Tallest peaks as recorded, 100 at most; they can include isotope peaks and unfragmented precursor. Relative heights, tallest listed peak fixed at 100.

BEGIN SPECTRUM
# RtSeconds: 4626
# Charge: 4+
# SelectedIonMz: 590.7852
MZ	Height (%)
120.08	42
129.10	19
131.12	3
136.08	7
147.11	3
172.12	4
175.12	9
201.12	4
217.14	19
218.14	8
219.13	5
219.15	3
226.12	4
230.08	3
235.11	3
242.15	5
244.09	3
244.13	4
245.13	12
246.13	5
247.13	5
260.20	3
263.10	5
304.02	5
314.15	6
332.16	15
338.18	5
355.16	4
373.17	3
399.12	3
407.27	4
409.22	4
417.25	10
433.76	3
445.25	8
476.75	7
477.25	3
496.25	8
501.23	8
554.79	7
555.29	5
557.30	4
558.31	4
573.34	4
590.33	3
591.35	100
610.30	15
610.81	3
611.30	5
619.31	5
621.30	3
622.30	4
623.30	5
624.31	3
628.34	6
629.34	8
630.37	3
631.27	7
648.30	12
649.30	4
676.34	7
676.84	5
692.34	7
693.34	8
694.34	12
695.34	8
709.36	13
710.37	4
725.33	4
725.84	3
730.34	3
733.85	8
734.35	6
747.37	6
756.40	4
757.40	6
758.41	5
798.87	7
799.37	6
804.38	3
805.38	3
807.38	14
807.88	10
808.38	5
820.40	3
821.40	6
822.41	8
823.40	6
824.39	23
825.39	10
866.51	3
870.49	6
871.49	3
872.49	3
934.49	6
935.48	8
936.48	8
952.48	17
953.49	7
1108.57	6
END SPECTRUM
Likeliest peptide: DKEQFVFDNEGVKDVNSAYR, probability 98%
Modifications: none
Calculated monoisotopic mass: 2359.1081 Da
Bond coverage: 17 of 19
Observed mass: 2359.112 Da
Residues the ladder does not order: D1-K2, G11-V12
Peak labels: immonium F (120.08); immonium Y (136.08); y1 (175.12); b2-H2O (226.12); internal DN (230.08); internal AY (235.11); internal NE (244.09); b2 (244.13); internal FD (263.10); y2 (338.18); b3-H2O (355.16); b3 (373.17); y3 (409.22); y8^2 (476.75); y8^2 13C (477.25); y4 (496.25); b4 (501.23); y10^2 (554.79); y10^2 13C (555.29); y5 (610.30); y5 13C (611.30); y11^2 (619.31); b5-NH3 (631.27); b5 (648.30); b5 13C (649.30); y12^2 (676.34); y12^2 13C (676.84); y6-NH3 (692.34); y6 (709.36); y6 13C (710.37); y13-NH3^2 (725.33); y13-NH3^2 13C (725.84); b6-NH3 (730.34); y13^2 (733.85); y13^2 13C (734.35); b6 (747.37); y14-NH3^2 (798.87); y14-NH3^2 13C (799.37); y14^2 (807.38); y14^2 13C (807.88); y14^2 13C2 (808.38); y7 (824.39); y7 13C (825.39); y8 (952.48); y8 13C (953.49); y10 (1108.57)

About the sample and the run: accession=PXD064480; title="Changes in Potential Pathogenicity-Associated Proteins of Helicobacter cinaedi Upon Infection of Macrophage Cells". Species sampled: Helicobacter cinaedi CCUG 18818 = ATCC BAA-847. Protein cleavage by trypsin. Data acquired on Q Exactive HF.